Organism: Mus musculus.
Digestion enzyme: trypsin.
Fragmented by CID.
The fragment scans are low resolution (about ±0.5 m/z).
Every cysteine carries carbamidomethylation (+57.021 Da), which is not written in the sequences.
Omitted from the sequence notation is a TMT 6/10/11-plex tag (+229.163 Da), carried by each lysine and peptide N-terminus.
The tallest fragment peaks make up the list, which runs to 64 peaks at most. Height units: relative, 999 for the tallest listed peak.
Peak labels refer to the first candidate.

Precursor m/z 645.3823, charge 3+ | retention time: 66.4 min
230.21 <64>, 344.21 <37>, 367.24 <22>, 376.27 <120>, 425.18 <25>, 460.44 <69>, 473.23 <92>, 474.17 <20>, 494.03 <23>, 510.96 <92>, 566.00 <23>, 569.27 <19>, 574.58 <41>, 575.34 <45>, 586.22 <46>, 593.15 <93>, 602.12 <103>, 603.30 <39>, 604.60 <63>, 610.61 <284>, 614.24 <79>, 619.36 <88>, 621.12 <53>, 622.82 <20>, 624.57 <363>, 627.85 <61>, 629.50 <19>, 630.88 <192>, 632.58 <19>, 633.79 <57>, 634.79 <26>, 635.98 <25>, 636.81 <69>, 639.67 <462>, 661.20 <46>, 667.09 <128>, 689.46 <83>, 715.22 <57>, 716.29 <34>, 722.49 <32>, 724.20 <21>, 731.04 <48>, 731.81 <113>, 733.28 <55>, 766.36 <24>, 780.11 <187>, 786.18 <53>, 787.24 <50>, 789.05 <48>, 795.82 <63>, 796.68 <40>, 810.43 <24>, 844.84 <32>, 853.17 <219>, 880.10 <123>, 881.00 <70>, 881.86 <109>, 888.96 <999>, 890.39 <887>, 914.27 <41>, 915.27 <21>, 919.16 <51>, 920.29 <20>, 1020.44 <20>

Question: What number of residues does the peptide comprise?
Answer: Length: 10 residues.

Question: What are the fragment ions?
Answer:
  344.21 b1
  376.27 y1
  473.23 b2
  474.17 b2 isotope
  510.96 y4^2+
  602.12 b3 or y6-NH3^2+
  610.61 y6^2+
  639.67 p-H2O^3+
  667.09 y7^2+
  715.22 b4
  716.29 b4 isotope
  731.81 y8^2+
  780.11 b9^2+

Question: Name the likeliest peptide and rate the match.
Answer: NEELAQTWKK
Posterior probability: 0.99